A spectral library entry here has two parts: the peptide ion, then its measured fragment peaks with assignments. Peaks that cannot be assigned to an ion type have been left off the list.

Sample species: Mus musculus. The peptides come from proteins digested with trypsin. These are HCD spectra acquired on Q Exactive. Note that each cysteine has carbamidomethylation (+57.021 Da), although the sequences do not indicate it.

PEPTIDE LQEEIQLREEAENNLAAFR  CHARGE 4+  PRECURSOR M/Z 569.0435
m/z 691.385: 4 y6+
m/z 577.343: 15 y5+
m/z 500.235: 8 b4+
m/z 464.260: 100 y4+
m/z 393.223: 38 y3+
m/z 371.191: 7 b3+
m/z 322.187: 8 y2+
m/z 305.160: 13 y2-NH3+
m/z 259.091: 4 EE internal
m/z 258.108: 3 QE internal
m/z 242.149: 23 b2+
m/z 241.081: 4 EE-H2O internal
m/z 231.097: 3 EE-CO internal
m/z 225.123: 9 b2-NH3+
m/z 214.154: 3 a2+
m/z 185.128: 3 LA internal
m/z 175.118: 21 y1+
m/z 158.091: 7 y1-NH3+
m/z 157.133: 4 LA-CO internal
Posterior probability: 99%